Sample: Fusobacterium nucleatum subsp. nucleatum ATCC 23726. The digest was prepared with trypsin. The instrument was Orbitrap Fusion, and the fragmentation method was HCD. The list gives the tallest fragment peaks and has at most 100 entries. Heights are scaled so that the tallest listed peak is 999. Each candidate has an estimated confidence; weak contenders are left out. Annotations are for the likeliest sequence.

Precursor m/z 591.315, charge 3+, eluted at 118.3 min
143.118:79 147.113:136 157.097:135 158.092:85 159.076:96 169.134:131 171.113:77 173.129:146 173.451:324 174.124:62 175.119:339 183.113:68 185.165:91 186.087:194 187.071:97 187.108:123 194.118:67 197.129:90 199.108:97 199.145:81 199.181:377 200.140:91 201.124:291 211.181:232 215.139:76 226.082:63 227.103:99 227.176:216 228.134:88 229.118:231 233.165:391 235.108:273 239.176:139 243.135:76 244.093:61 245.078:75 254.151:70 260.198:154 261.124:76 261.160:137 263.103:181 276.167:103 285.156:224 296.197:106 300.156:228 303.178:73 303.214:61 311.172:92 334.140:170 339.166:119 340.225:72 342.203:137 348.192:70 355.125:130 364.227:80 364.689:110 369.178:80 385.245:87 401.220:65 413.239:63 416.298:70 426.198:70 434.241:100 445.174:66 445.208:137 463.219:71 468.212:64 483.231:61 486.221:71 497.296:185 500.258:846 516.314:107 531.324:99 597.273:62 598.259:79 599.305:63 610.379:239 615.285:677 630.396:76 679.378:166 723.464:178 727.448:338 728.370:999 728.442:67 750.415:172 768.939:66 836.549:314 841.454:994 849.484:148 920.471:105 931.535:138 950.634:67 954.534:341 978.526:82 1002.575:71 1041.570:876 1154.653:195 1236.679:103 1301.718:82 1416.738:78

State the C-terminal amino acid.
Arginine (R)

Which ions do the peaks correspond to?
y1 +R = 175.119 | y2 +T = 276.167 | y4 +SH = 500.258 | y5 +D = 615.285 | y6 +I = 728.370 | y6²⁺ = 364.689 | y7 +I = 841.454 | y8 +I = 954.534 | y9 +S = 1041.570 | y10 +L = 1154.653 | y11 +F = 1301.718 | y12 +D = 1416.738 | b2 +VG = 157.097 | b3 +Q = 285.156 | y1-NH3 = 158.092 | y4-NH3 = 483.231 | y5-H2O = 597.273 | y5-NH3 = 598.259 | b4-NH3 = 339.166 | internal-ADF = 334.140 | internal-IID = 342.203 | internal-FLS = 348.192 | internal-DFLS = 463.219

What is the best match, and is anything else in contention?
VGQADFLSIIIDSHTR
Assignment confidence: almost certain, 99%